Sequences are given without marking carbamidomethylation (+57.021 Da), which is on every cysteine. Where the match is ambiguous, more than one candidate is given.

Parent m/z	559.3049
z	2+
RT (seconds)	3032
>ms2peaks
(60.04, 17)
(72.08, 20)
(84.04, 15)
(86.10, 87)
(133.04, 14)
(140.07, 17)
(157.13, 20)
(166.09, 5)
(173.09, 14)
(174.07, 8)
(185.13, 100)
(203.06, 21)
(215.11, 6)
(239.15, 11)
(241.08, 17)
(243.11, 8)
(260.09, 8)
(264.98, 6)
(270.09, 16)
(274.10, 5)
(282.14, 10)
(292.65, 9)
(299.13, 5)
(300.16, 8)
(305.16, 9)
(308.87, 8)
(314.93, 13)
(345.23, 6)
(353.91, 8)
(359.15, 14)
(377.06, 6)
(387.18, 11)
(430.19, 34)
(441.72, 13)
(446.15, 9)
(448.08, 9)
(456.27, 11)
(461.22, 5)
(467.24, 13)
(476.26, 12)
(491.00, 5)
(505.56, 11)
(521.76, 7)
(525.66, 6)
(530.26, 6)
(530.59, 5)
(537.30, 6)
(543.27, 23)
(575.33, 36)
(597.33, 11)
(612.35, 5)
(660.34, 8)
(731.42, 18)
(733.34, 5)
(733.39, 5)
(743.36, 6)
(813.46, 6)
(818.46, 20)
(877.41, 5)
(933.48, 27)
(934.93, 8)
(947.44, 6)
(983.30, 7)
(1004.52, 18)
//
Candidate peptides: {"IADSGVVAVMR": "99%"}
Modified residues: none | Molecular formula: C47H84N14O15S | Monoisotopic mass: 1116.5961 Da | Precursor error: -0.8 ppm | Backbone bonds with an ion: 6 of 10 | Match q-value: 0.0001 | Organism: Haloferax mediterranei | Neutral mass: 1116.595 Da
Ions assigned: 476.26 y4+ | 575.33 y5+ +V | 731.42 y7+ +GV | 818.46 y8+ +S | 933.48 y9+ +D | 467.24 y9++ | 1004.52 y10+ +A | 185.13 b2+ +IA | 300.16 b3+ +D | 387.18 b4+ +S | 543.27 b6+ +GV | 282.14 b3-H2O+ | 157.13 a2+ | 260.09 internal-DSG | 274.10 internal-ADS | 359.15 internal-DSGV | 60.04 Imm-S | 72.08 Imm-V | 86.10 Imm-L/I

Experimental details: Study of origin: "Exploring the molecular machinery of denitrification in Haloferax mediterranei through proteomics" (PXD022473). Species: Haloferax mediterranei ATCC 33500. Recorded for this sample: strain: R-4 (ATCC 33500); material: membrane fraction (detergent micelles); genotype: wild type; treatment: anaerobic with 50 mM nitrate (denitrifying); time: 6 days anaerobic incubation; medium: 20% salt water with 0.5% yeast extract; extract: Triton X-100 solubilised membrane proteins; method: reversed-phase peptide LC, positive ESI QTOF, Auto MS/MS. The protein sample was treated with trypsin for digestion. Frag. method: CID.